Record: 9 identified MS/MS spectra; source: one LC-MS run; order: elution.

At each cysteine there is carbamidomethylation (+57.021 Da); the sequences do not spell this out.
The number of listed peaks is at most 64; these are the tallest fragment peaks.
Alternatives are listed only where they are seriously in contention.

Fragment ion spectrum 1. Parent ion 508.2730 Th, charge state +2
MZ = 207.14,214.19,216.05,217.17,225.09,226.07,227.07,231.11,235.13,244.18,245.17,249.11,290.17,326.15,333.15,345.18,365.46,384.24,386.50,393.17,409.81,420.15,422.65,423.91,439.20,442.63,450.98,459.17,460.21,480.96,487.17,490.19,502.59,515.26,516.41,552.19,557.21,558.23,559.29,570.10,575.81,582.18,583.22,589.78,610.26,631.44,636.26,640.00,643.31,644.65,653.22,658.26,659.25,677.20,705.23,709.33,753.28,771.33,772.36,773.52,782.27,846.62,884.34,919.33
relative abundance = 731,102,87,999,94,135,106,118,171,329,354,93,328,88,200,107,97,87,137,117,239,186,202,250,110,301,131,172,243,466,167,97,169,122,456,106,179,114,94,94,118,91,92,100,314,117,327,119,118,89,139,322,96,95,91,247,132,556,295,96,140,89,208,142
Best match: MLLTHSWK, 0.99
Peak annotations: 217.17 [a2] | 245.17 [b2] | 333.15 [y2] | 420.15 [y3] | 442.63 [y7++] | 459.17 [b4] | 557.21 [y4] | 658.26 [y5] | 659.25 [y5 isotope] | 771.33 [y6] | 772.36 [y6 isotope] | 884.34 [y7]

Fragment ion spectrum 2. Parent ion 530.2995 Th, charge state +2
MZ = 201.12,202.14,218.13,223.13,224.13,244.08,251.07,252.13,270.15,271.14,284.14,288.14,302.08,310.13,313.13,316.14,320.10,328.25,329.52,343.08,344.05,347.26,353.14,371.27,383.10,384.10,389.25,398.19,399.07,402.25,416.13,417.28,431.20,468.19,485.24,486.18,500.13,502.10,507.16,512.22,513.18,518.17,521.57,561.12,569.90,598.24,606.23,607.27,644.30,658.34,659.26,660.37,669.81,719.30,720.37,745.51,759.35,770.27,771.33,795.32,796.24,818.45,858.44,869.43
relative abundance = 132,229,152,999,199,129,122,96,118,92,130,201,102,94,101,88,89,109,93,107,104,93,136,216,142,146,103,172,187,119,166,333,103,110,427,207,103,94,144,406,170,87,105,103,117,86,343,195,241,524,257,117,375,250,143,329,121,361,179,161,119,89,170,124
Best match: SLSNKQLNR, 0.90
Peak annotations: 201.12 [b2] | 270.15 [b3-H2O] | 288.14 [b3] | 384.10 [b4-H2O or y3-H2O] | 402.25 [y3 or b4] | 512.22 [b5-H2O] | 513.18 [b5-H2O isotope] | 658.34 [y5] | 659.26 [y5 isotope]

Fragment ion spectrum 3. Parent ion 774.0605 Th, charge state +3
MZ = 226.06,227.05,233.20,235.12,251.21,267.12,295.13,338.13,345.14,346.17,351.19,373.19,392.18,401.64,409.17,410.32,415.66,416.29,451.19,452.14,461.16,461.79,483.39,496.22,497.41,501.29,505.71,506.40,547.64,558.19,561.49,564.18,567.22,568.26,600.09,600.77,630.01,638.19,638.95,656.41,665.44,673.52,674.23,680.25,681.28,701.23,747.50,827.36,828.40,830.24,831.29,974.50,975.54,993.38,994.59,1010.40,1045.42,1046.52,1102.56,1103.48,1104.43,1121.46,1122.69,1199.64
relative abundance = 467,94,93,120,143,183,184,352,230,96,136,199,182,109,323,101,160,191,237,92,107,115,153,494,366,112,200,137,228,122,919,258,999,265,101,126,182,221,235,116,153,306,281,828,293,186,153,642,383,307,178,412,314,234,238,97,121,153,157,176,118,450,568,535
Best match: AEHLLHEYQPGAFFLASPHR, 0.99
Peak annotations: 226.06 [b4++] | 338.13 [b3] | 351.19 [b6++] | 409.17 [y3] | 410.32 [y3 isotope] | 415.66 [b7++] | 451.19 [b4] | 452.14 [b4 isotope] | 496.22 [y4] | 561.49 [b9++] | 564.18 [b5] | 567.22 [y5] | 568.26 [y5 isotope] | 600.77 [y11++ or b10-H2O++] | 638.19 [b11++ or b17+++] | 673.52 [b12++] | 680.25 [y6] | 681.28 [y6 isotope] | 701.23 [b6] | 747.50 [b13++] | 827.36 [y7] | 828.40 [y7 isotope] | 830.24 [b7] | 831.29 [b7 isotope] | 974.50 [y8] | 975.54 [y8 isotope] | 993.38 [b8] | 1045.42 [y9] | 1102.56 [y10] | 1103.48 [b9-H2O] | 1121.46 [b9] | 1199.64 [y11]

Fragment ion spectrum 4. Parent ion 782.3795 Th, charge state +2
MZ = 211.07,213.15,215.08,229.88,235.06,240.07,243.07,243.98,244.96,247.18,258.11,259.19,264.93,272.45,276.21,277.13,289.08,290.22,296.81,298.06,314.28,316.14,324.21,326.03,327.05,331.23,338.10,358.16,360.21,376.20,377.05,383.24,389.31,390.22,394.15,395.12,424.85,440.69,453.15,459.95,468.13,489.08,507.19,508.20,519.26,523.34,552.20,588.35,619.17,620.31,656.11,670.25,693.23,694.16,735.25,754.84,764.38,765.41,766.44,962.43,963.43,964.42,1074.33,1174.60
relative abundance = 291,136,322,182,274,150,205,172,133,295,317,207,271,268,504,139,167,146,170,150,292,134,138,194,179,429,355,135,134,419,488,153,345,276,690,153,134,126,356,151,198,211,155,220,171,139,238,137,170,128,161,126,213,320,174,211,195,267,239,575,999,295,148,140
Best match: ALECQPGDILEYR, 0.90
Peak annotations: 314.28 [b3] | 338.10 [y2] | 693.23 [y5] | 962.43 [y8]

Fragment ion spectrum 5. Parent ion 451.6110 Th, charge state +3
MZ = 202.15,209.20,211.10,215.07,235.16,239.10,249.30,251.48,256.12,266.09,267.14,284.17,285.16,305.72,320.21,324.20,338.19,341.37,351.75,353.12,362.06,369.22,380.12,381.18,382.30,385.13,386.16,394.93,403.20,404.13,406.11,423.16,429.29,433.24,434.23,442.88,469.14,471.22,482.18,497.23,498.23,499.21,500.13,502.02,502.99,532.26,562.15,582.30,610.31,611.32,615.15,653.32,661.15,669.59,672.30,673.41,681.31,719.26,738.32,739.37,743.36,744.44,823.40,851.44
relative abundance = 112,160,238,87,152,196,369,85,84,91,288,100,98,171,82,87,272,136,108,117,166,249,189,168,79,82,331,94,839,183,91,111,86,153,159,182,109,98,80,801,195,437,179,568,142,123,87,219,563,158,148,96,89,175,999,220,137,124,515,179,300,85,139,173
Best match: RLVQLAGIVPMR, 0.99
Peak annotations: 249.30 [b4++] | 305.72 [b5++] | 341.37 [b6++] | 369.22 [b3] | 385.13 [y3-H2O] | 403.20 [y3] | 404.13 [y3 isotope] | 497.23 [b4] | 498.23 [b4 isotope] | 502.02 [y4] | 502.99 [y4 isotope] | 582.30 [a5] | 610.31 [b5] | 611.32 [b5 isotope] | 672.30 [y6] | 673.41 [y6 isotope] | 681.31 [b6] | 738.32 [b7] | 739.37 [b7 isotope] | 743.36 [y7] | 744.44 [y7 isotope] | 851.44 [b8]

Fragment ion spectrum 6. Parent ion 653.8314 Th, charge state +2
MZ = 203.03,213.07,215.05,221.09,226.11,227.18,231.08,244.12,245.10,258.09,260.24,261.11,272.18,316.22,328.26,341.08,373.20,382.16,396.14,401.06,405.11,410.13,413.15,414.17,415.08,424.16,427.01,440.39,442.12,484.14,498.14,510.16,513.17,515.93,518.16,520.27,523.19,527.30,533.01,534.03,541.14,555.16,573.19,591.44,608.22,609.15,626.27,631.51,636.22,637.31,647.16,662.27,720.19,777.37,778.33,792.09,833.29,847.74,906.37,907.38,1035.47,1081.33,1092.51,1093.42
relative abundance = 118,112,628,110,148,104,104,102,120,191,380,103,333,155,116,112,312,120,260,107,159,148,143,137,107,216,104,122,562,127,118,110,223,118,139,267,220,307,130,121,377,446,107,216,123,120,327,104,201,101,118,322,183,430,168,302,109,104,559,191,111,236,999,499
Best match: DVGEEDAAFILK, 0.99
Peak annotations: 215.05 [b2] | 244.12 [a3] | 260.24 [y2] | 272.18 [b3] | 373.20 [y3] | 401.06 [b4] | 518.16 [y9++] | 520.27 [y4] | 591.44 [y5] | 662.27 [y6] | 777.37 [y7] | 778.33 [y7 isotope] | 906.37 [y8] | 907.38 [y8 isotope] | 1035.47 [y9] | 1092.51 [y10] | 1093.42 [y10 isotope]

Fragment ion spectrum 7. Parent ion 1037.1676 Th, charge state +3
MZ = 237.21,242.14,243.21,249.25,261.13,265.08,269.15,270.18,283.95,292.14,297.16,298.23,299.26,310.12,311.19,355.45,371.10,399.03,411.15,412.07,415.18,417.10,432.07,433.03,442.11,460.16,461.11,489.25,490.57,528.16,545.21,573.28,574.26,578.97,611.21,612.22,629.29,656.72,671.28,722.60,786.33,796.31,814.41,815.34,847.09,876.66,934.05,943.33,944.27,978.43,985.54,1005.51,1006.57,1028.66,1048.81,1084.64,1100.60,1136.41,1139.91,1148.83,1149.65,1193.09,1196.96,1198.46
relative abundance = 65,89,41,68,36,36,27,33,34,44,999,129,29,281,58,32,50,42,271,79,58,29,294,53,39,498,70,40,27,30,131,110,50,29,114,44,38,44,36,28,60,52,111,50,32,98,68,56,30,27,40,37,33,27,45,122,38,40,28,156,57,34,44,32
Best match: [Gln->pyro-Glu]-QGQYIKLEANDDYFEGRPYLDTVTYK, 0.99
Peak annotations: 269.15 [a3] | 292.14 [y2-H2O] | 297.16 [b3] | 310.12 [y2] | 411.15 [y3] | 412.07 [y3 isotope] | 432.07 [a4] | 442.11 [b4-H2O] | 460.16 [b4] | 461.11 [b4 isotope] | 545.21 [a5] | 573.28 [b5] | 574.26 [b5 isotope] | 611.21 [y5] | 612.22 [y5 isotope] | 814.41 [b7] | 815.34 [b7 isotope] | 876.66 [y14++] | 1148.83 [y19++]

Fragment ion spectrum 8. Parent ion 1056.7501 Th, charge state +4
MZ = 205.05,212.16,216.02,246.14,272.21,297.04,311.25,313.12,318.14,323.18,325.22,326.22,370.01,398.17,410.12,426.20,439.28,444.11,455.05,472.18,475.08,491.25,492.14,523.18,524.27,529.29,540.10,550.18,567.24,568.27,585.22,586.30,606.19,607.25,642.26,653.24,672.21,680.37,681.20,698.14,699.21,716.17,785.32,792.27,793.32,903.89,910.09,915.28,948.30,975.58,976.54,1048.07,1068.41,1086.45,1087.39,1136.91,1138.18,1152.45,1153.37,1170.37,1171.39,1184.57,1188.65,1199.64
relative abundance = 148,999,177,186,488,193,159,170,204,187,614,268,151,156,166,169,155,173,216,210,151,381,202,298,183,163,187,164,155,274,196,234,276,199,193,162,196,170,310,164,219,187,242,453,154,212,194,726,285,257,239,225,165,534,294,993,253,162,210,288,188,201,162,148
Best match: GGTDGSQLSYM[Oxidation]GLPTPNIFTGGENFHGKFEYISVDNMVK, 0.90
Peak annotations: 216.02 [b3] | 246.14 [y2] | 313.12 [b4-H2O] | 370.01 [b5-H2O] | 475.08 [b6] | 491.25 [y4] | 585.22 [b7-H2O] | 606.19 [y5] | 698.14 [b8-H2O] | 699.21 [b8-NH3] | 716.17 [b8] | 785.32 [b9-H2O] | 792.27 [y7] | 793.32 [y7 isotope] | 915.28 [y24+++] | 948.30 [b10-H2O] | 1068.41 [y9] | 1086.45 [y19++] | 1136.91 [y20++] | 1152.45 [b12-H2O] | 1153.37 [b12-NH3] | 1170.37 [b12] | 1171.39 [b12 isotope]

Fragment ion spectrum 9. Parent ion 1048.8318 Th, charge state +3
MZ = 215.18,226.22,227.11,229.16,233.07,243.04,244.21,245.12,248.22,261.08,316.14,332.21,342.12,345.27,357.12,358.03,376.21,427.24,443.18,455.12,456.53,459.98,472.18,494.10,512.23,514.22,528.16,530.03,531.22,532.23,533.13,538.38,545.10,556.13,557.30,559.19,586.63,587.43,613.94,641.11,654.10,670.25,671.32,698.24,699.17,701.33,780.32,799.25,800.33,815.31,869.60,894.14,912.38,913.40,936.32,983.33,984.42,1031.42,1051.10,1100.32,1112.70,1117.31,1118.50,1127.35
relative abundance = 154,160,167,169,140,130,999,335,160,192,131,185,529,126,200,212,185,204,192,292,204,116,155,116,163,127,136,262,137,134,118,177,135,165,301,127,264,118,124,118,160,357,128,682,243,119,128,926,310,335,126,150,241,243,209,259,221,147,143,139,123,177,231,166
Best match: FGVGPVIENGFYYDVEMDEAITPEDLPK, 0.90
Peak annotations: 244.21 [y2] | 357.12 [y3] | 455.12 [y4-NH3] | 472.18 [y4] | 557.30 [b6] | 670.25 [b7] | 671.32 [b7 isotope] | 698.24 [y6] | 699.17 [y6 isotope] | 799.25 [y7 or b8] | 912.38 [y8] | 913.40 [b9] | 983.33 [y9] | 1117.31 [b11 or b20++]

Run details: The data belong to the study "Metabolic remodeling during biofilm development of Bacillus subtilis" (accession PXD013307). Sample source (organism): Bacillus subtilis subsp. subtilis NCIB 3610 = ATCC 6051 = DSM 10. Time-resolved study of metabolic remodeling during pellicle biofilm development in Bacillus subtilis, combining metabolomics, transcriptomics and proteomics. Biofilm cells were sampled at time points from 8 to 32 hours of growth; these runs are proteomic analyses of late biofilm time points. Cleavage enzyme: trypsin. Fragmentation = HCD. Expect fragment mass errors of up to 0.5 m/z.